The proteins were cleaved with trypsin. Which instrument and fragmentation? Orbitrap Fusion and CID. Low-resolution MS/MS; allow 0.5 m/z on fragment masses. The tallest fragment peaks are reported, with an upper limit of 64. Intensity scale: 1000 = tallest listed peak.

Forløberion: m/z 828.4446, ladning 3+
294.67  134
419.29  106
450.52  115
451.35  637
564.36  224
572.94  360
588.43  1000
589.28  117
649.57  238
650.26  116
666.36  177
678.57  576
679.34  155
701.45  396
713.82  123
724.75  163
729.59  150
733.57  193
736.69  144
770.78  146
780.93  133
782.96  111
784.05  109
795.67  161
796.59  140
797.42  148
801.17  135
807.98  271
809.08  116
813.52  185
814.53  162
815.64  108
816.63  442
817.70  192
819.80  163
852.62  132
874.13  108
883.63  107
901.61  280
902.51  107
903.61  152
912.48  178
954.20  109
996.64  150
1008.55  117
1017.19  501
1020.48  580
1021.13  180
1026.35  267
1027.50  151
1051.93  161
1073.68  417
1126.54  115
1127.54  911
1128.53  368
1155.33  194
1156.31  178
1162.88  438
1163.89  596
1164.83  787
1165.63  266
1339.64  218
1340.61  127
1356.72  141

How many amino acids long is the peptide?
Residues: 17.

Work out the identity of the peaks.
451.35 y1, 588.43 y2, 294.67 y2^2, 701.45 y3, 814.53 y4, 901.61 y5, 572.94 y8^2, 1356.72 y10, 729.59 y11^2, 903.61 y14^2, 419.29 b1, 912.48 b5, 1127.54 b7, 1339.64 b9, 713.82 b10^2, 1017.19 b16^2, 883.63 y5-H2O, 733.57 b11-H2O^2, 782.96 b12-H2O^2, 797.42 a4, 589.28 y2 M+1, 815.64 y4 M+1, 902.51 y5 M+1, 1128.53 b7 M+1, 1340.61 b9 M+1

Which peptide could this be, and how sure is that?
(+304.21)-NMQFSNTPDSGVSLLHK(+304.21)
Assignment confidence: 99%